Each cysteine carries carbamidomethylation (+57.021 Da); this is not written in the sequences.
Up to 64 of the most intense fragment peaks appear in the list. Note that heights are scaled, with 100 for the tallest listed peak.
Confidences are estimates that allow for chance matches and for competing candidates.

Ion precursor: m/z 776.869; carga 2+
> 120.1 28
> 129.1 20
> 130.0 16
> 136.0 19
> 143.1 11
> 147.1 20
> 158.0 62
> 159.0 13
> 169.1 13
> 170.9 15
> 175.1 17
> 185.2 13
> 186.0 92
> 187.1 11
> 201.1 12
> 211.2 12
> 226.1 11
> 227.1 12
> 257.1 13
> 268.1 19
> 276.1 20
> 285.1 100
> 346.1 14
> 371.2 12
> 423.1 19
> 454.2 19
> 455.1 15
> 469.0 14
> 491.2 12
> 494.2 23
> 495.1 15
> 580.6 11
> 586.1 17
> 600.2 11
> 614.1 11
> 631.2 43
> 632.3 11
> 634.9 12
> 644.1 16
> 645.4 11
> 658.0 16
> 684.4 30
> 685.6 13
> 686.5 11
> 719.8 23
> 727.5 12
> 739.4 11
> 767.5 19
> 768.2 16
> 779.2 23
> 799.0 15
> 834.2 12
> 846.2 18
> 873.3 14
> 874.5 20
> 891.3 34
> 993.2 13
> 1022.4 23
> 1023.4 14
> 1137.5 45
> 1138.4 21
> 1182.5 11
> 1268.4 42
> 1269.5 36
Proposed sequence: NAVMDMLFHAFEK - 0.99
Mods: none | Calculated monoisotopic mass: 1551.7214 Da | Matched intensity: 60% | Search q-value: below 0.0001 | Source protein: General transcription factor IIF subunit 2 (TfIIFbeta, P41900) | Position in protein: 198-210
Ion assignments: 285.1: b3, 186.0: b2, 158.0: a2, 1137.5: y9, 631.2: y5, 1268.4: y10, 1269.5: y10 iso1, 891.3: y7, 684.4: y11 2+, 120.1: F immonium, 1022.4: y8, 494.2: y4, 719.8: y12 2+, 1138.4: y9 iso1, 147.1: y1, 129.1: y1-H2O, 276.1: y2, 874.5: y7-NH3, 423.1: y3, 268.1: b3-NH3, 644.1: b6-H2O, 1023.4: y8 iso1, 257.1: a3, 169.1: b2-NH3, 634.9: y10 2+, 632.3: y5 iso1

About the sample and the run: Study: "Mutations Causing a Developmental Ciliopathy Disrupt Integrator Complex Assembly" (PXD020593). Species in the dataset: Drosophila melanogaster and Homo sapiens. Conditions of this sample: strain: S2. Digested with trypsin. Analysis was carried out on Orbitrap Fusion. Fragment tolerance: 0.5 m/z.